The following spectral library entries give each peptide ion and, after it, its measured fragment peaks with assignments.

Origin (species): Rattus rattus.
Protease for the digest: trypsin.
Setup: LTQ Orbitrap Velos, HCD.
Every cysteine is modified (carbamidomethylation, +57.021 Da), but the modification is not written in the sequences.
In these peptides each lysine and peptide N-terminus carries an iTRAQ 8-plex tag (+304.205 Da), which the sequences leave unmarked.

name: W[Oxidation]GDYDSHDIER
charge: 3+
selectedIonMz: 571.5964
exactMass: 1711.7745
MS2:
[102.055,3] [immonium E] / [110.071,85] [immonium H] / [112.087,5] [immonium R-NH3] / [130.065,5] / [136.076,100] [immonium Y]
[139.087,5] / [141.094,9] / [143.101,9] / [145.102,10] / [146.060,6]
[147.109,8] / [149.117,4] / [152.082,4] / [153.108,12] / [157.076,6]
[157.097,4] / [158.060,9] / [158.092,12] [y1-NH3] / [159.104,8] / [161.111,7]
[163.111,7] / [165.117,3] / [166.061,3] / [167.093,4] / [173.056,3] [internal GD]
[174.055,12] / [175.087,60] / [175.119,72] [y1] / [179.093,5] / [181.108,3]
[187.086,6] / [197.104,7] [internal SH-CO] / [201.124,13] [internal DI-CO] / [201.184,24] / [202.050,3]
[203.184,13] / [205.190,6] / [207.087,3] [internal SH-H2O] / [208.072,6] / [215.138,4] [internal IE-CO]
[219.194,11] / [221.194,5] / [223.200,3] / [225.098,23] [internal SH] / [226.117,3]
[229.117,5] [internal DI] / [243.135,5] [internal IE] / [251.102,9] [internal DY-CO] / [253.093,19] [internal HD] / [254.145,6]
[260.102,7] / [269.124,10] / [279.097,7] [internal DY] / [287.135,11] [y2-NH3] / [304.104,3]
[304.162,12] [y2] / [305.209,11] [whole tag] / [318.127,3] / [322.115,8] [internal DSH-H2O] / [335.169,25] [y5^2]
[340.125,20] [internal DSH] / [346.122,4] / [348.167,6] / [357.119,5] / [366.177,3] [internal HDI]
[375.130,8] / [378.685,4] [y6^2] / [393.223,4] / [400.221,3] [y3-NH3] / [417.246,57] [y3]
[420.236,12] / [429.090,3] / [434.250,3] / [437.144,4] / [444.918,4]
[445.120,30] / [451.315,4] / [453.207,3] [internal SHDI] / [455.152,11] [internal DSHD] / [461.152,4]
[479.288,5] [a1] / [507.283,24] [b1] / [508.332,7] / [515.247,7] [y4-NH3] / [532.273,64] [y4]
[564.306,9] [b2] / [607.349,3] / [618.215,3] / [625.290,3] / [669.332,15] [y5]
[677.338,4] / [679.333,38] [b3] / [695.352,3] / [738.354,3] [y6-H2O] / [756.363,23] [y6]
[814.397,3] / [837.414,3] / [871.392,9] [y7] / [957.424,8] [b5] / [1034.459,3] [y8]
Match confidence: good